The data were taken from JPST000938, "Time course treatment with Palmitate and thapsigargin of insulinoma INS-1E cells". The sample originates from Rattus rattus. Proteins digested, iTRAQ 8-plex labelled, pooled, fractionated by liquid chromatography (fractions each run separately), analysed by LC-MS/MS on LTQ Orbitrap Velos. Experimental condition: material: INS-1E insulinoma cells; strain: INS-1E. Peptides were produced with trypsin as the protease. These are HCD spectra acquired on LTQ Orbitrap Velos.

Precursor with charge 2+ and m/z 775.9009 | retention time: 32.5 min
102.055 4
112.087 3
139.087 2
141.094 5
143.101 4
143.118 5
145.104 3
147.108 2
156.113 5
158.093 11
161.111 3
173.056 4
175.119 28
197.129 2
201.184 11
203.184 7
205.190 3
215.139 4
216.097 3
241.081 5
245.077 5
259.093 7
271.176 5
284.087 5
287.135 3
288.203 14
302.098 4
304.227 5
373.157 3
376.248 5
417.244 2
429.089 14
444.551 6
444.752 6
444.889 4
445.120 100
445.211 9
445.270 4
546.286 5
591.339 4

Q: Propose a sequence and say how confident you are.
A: [+304.2054]-ATGGIEGDEEIR
Confidence: firm

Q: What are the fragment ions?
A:
ion	m/z
immonium E	102.055
immonium R-NH3	112.087
y(1)-NH3	158.093
y(1)	175.119
internal TGG	216.097
y(2)-NH3	271.176
internal EGD-H2O	284.087
y(2)	288.203
internal EGD	302.098
b(1)	376.248
y(3)	417.244
y(4)	546.286
b(4)	591.339